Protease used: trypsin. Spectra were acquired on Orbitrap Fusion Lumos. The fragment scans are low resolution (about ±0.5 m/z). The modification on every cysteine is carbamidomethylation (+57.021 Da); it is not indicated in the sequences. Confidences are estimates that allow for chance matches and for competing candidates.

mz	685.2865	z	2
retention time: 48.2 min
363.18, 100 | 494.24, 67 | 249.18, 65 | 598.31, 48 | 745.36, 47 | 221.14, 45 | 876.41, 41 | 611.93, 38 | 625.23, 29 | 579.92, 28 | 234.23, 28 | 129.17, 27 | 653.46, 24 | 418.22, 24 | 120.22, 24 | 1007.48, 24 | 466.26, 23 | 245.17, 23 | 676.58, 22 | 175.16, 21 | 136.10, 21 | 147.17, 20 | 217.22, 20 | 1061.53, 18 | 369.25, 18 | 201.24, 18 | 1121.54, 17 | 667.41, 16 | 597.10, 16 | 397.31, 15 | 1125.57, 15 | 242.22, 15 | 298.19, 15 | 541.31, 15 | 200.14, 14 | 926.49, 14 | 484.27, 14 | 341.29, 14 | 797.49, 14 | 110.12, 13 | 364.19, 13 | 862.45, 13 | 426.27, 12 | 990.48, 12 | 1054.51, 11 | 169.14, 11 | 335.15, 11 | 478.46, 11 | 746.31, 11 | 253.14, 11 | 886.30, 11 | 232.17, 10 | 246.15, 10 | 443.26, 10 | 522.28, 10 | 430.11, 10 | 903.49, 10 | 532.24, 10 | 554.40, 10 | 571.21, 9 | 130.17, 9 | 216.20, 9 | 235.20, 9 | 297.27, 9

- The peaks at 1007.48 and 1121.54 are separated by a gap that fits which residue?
  Observed 114.06, residue mass 114.04, matched to asparagine (N).

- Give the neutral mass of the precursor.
  Neutral mass: 1368.558 Da; formula: (m/z − 1.00728) × 2.

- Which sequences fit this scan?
  (pyro)-QHNMMFGGSYSK
Certainty: 99%

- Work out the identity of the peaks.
    110.12 imm H
  120.22 imm F
  129.17 y1-H2O
  136.10 imm Y
  147.17 y1
  216.20 y2-H2O
  221.14 a2
  232.17 b2-NH3
  234.23 y2
  249.18 b2
  335.15 a3
  363.18 b3
  364.19 b3 isotope
  397.31 y3
  466.26 a4 or y4-H2O
  484.27 y4
  494.24 b4
  541.31 y5
  598.31 y6
  625.23 b5
  676.58 prec-H2O^2
  745.36 y7
  746.31 y7 isotope
  876.41 y8
  886.30 b8
  990.48 y9-NH3
  1007.48 y9
  1121.54 y10

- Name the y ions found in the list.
  y1, y2, y3, y4, y5, y6, y7, y8, y9 and y10.

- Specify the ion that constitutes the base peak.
  The ion b3 accounts for m/z 363.18: the first 3 residues (QHN), charge 1+.